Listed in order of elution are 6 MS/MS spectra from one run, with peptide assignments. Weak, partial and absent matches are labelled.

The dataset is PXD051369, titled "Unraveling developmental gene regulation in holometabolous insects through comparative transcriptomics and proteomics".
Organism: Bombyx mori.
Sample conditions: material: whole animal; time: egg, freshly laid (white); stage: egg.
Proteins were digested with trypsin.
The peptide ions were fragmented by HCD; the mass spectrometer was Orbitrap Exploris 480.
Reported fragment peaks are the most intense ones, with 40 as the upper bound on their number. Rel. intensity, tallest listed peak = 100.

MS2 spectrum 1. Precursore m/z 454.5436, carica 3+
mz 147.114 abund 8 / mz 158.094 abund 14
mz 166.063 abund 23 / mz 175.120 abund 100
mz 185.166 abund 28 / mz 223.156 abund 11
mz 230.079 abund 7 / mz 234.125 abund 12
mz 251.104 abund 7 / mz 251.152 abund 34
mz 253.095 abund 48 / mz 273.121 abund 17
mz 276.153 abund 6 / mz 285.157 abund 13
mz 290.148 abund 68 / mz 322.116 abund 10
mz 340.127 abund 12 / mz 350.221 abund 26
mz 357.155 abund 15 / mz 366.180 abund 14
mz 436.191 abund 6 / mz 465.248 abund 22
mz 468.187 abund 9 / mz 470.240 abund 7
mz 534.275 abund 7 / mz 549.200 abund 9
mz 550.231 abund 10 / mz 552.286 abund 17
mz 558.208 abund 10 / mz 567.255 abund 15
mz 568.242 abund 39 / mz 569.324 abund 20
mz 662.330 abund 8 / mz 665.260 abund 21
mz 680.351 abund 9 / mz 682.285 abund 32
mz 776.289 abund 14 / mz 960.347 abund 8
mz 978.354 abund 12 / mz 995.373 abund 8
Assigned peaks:
| m/z | ion |
|---|---|
| 175.120 | y_1 |
| 290.148 | y_2 |
| 567.255 | y_4 |
| 682.285 | y_5 |
| 350.221 | b_3 |
| 465.248 | b_4 |
| 552.286 | b_5 |
| 158.094 | y_1-NH3 |
| 273.121 | y_2-NH3 |
| 550.231 | y_4-NH3 |
| 665.260 | y_5-NH3 |
| 995.373 | y_8-NH3 |
| 534.275 | b_5-H2O |
| 662.330 | b_6-H2O |
| 185.166 | a_2 |
| 223.156 | int. IH-CO |
| 230.079 | int. N[+0.9840]N |
| 251.152 | int. IH |
| 253.095 | int. HD |
| 322.116 | int. HDS-H2O |
| 340.127 | int. HDS |
| 366.180 | int. IHD |
| 468.187 | int. HDSQ |
Call: VIHDSQN[+0.9840]NYDR, fair or VIHDSQNN[+0.9840]YDR, speculative
The doubt is over which residue is modified.
Protein match: Vitellogenin (VG, Q27309)

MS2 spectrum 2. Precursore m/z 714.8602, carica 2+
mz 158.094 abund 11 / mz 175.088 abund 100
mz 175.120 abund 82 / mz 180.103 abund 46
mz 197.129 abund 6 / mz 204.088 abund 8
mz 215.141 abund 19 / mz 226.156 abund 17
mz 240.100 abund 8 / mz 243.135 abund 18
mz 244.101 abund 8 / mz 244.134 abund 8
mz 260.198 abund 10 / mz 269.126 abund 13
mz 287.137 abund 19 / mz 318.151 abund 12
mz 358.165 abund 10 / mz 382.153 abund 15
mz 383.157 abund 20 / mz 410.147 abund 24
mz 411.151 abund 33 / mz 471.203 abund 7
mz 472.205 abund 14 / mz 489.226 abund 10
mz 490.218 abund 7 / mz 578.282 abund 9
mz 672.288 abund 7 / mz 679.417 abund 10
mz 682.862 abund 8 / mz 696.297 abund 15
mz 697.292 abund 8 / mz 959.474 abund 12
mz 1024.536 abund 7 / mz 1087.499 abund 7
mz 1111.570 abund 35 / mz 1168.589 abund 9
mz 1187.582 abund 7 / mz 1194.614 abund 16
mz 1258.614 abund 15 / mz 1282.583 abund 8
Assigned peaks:
| m/z | ion |
|---|---|
| 260.198 | y_2 |
| 679.417 | y_5 |
| 1024.536 | y_8 |
| 1111.570 | y_9 |
| 1258.614 | y_10 |
| 318.151 | b_2 |
| 1194.614 | y_10-CH4SO |
| 682.862 | prec-CH4SO++ |
Call: [+57.0215]-IM[+15.9949]STEDKQYLK, speculative

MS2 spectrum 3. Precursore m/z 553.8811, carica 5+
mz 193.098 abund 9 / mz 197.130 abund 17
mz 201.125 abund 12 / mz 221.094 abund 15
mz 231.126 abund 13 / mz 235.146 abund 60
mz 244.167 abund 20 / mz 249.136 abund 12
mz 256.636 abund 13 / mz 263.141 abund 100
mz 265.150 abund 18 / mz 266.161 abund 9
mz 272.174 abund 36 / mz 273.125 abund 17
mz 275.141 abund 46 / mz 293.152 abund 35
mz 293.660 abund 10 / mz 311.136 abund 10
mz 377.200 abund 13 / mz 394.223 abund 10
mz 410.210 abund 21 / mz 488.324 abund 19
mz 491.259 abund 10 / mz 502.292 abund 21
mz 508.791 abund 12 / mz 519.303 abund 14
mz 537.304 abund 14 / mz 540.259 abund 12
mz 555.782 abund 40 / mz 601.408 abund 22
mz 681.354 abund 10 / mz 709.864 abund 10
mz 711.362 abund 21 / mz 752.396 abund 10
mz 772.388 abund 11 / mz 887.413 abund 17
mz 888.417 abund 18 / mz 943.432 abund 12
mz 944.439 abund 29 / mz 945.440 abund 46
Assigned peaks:
| m/z | ion |
|---|---|
| 488.324 | y_4 |
| 601.408 | y_5 |
| 266.161 | b_2 |
| 394.223 | b_3 |
| 772.388 | y_14-NH3++ |
| 249.136 | b_2-NH3 |
| 377.200 | b_3-NH3 |
| 540.259 | b_4-NH3 |
Call: KHQYPVEEH[+57.0215]TVATDDGYHLTVLR, speculative or KHQYPVEEHTVATDDGYH[+57.0215]LTVLR, speculative
The doubt is over which residue is modified.

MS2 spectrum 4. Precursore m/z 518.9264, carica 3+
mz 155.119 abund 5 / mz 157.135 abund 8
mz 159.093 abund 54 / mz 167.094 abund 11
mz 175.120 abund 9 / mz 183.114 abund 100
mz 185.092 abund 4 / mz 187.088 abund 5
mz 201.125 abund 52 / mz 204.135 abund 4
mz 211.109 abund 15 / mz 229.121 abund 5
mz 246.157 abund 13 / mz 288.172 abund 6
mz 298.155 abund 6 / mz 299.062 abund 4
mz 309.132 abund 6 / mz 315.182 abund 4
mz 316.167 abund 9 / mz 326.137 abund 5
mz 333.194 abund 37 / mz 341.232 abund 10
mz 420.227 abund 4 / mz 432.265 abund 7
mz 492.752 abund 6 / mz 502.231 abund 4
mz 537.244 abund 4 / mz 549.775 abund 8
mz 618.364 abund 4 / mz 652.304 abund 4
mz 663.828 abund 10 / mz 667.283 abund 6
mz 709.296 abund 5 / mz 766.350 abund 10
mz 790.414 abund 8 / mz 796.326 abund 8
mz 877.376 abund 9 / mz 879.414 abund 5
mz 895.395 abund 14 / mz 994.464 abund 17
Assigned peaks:
| m/z | ion |
|---|---|
| 333.194 | y_2 |
| 432.265 | y_3 |
| 618.364 | y_5 |
| 790.414 | y_7 |
| 492.752 | y_8++ |
| 549.775 | y_9++ |
| 663.828 | y_11++ |
| 229.121 | b_2 |
| 315.182 | y_2-H2O |
| 316.167 | y_2-NH3 |
| 211.109 | b_2-H2O |
| 326.137 | b_3-H2O |
| 201.125 | a_2 |
| 309.132 | int. NH[+57.0215] |
| 537.244 | int. DINH[+57.0215] |
| 159.093 | Imm-W |
Call: EVDINH[+57.0215]GDSVVWK, fair or EVDINHGD[+57.0215]SVVWK, speculative
The doubt is over which residue is modified.

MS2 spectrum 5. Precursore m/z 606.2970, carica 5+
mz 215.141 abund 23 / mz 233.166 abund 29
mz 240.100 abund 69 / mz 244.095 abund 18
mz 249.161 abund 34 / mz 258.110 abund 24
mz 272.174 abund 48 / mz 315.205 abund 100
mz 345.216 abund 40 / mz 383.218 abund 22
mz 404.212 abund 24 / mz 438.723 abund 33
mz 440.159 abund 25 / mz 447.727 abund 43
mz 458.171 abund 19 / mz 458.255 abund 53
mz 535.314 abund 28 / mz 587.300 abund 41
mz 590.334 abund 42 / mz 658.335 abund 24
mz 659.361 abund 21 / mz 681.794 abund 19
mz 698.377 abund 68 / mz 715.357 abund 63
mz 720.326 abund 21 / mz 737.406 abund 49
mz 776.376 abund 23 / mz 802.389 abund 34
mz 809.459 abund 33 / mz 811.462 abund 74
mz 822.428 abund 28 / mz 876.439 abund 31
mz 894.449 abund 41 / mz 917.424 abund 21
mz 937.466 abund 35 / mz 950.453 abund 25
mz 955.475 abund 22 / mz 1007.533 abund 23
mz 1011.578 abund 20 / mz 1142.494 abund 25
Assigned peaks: nothing assigned
Call: none found

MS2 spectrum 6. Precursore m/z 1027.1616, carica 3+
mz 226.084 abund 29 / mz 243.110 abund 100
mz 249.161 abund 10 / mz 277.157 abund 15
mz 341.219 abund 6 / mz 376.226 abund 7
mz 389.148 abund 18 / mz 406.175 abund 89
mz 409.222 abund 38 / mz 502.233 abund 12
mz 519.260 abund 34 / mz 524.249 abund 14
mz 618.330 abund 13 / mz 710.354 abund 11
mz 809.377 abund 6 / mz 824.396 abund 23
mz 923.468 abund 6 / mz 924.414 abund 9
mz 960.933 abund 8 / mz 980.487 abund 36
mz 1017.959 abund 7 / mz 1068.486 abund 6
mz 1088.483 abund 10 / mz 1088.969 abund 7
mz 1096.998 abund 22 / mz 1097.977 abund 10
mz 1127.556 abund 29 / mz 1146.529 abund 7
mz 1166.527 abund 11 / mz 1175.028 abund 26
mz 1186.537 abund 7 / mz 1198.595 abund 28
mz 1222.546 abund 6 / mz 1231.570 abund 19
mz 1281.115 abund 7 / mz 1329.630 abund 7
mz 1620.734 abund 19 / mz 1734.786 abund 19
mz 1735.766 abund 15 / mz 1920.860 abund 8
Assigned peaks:
| m/z | ion |
|---|---|
| 409.222 | y_3 |
| 524.249 | y_4 |
| 710.354 | y_6 |
| 824.396 | y_7 |
| 923.468 | y_8 |
| 980.487 | y_9 |
| 1127.556 | y_10 |
| 1198.595 | y_11 |
| 1329.630 | y_12 |
| 1620.734 | y_15 |
| 1734.786 | y_16 |
| 1920.860 | y_17 |
| 960.933 | y_17++ |
| 1017.959 | y_18++ |
| 1068.486 | y_19++ |
| 1096.998 | y_20++ |
| 1146.529 | y_21++ |
| 1175.028 | y_22++ |
| 1231.570 | y_23++ |
| 1281.115 | y_24++ |
| 243.110 | b_2 |
| 406.175 | b_3 |
| 519.260 | b_4 |
| 618.330 | b_5 |
| 1088.483 | y_20-NH3++ |
| 1166.527 | y_22-NH3++ |
| 226.084 | b_2-NH3 |
| 389.148 | b_3-NH3 |
| 502.233 | b_4-NH3 |
| 249.161 | int. YL-CO |
| 277.157 | int. YL |
| 376.226 | int. YLV |
Call: NQYLVLGVGTNWNGD[-18.0106]HMAFGVNSVDSFR, good
Bonds covered: 21 of 27; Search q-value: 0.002